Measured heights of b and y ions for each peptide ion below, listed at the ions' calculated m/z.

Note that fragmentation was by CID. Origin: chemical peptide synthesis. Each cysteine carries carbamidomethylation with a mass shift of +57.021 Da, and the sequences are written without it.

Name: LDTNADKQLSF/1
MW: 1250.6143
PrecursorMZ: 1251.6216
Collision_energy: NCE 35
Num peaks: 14
444.209 1 b(4)
494.261 1 y(4)
515.246 7 b(5)
622.356 19 y(5)
630.273 17 b(6)
737.383 12 y(6)
758.368 22 b(7)
808.420 8 y(7)
886.427 58 b(8)
922.463 5 y(8)
999.511 100 b(9)
1023.511 71 y(9)
1086.543 60 b(10)
1138.537 2 y(10)

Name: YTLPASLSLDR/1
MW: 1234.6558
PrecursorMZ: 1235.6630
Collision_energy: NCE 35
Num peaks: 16
378.202 4 b(3)
403.230 11 y(3)
475.255 3 b(4)
490.262 20 y(4)
546.292 10 b(5)
603.346 23 y(5)
633.324 9 b(6)
690.378 34 y(6)
746.408 11 b(7)
761.415 7 y(7)
833.440 7 b(8)
858.468 100 y(8)
946.524 7 b(9)
971.552 49 y(9)
1061.551 51 b(10)
1072.600 12 y(10)

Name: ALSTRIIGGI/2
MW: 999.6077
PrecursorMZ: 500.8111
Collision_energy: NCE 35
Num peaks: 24
185.128 11 b(2)
189.123 11 y(2)
246.145 44 y(3)
265.158 1 b(5) 2+
272.160 3 b(3)
321.700 1 b(6) 2+
359.229 23 y(4)
365.235 3 y(7) 2+
373.208 3 b(4)
378.242 2 b(7) 2+
406.753 3 b(8) 2+
408.751 18 y(8) 2+
435.264 43 b(9) 2+
465.293 7 y(9) 2+
472.313 12 y(5)
529.309 6 b(5)
628.414 4 y(6)
642.393 19 b(6)
729.462 6 y(7)
755.477 100 b(7)
812.499 22 b(8)
816.494 49 y(8)
869.520 18 b(9)
929.578 1 y(9)

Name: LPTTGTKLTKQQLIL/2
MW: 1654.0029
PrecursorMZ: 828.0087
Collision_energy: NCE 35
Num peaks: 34
245.186 1 y(2)
312.192 1 b(3)
358.270 1 y(3)
413.239 1 b(4)
422.269 1 y(7) 2+
457.271 1 b(9) 2+
470.261 1 b(5)
486.329 1 y(4)
521.319 1 b(10) 2+
571.309 1 b(6)
585.348 1 b(11) 2+
614.387 1 y(5)
649.377 7 b(12) 2+
672.417 2 y(12) 2+
699.404 5 b(7)
705.919 28 b(13) 2+
722.940 4 y(13) 2+
742.482 3 y(6)
762.461 100 b(14) 2+
771.467 8 y(14) 2+
812.488 4 b(8)
843.530 2 y(7)
913.535 8 b(9)
956.614 3 y(8)
1041.630 5 b(10)
1084.709 2 y(9)
1169.689 3 b(11)
1185.757 2 y(10)
1242.778 2 y(11)
1297.747 2 b(12)
1343.826 1 y(12)
1410.832 1 b(13)
1444.873 1 y(13)
1541.926 1 y(14)

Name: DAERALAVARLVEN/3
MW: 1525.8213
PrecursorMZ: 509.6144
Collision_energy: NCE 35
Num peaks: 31
187.071 1 b(2)
262.103 10 y(2)
272.130 1 b(5) 2+
316.114 1 b(3)
328.672 3 b(6) 2+
351.201 1 y(6) 2+
361.172 3 y(3)
364.190 6 b(7) 2+
400.735 3 y(7) 2+
413.725 15 b(8) 2+
436.253 1 y(8) 2+
449.243 7 b(9) 2+
472.215 1 b(4)
474.256 1 y(4)
527.294 7 b(10) 2+
528.314 1 y(10) 2+
543.252 1 b(5)
583.836 12 b(11) 2+
606.365 1 y(11) 2+
630.357 2 y(5)
633.370 100 b(12) 2+
656.336 3 b(6)
670.886 1 y(12) 2+
697.891 69 b(13) 2+
701.394 3 y(6)
706.404 1 y(13) 2+
727.373 6 b(7)
800.462 1 y(7)
826.442 1 b(8)
871.500 1 y(8)
897.479 1 b(9)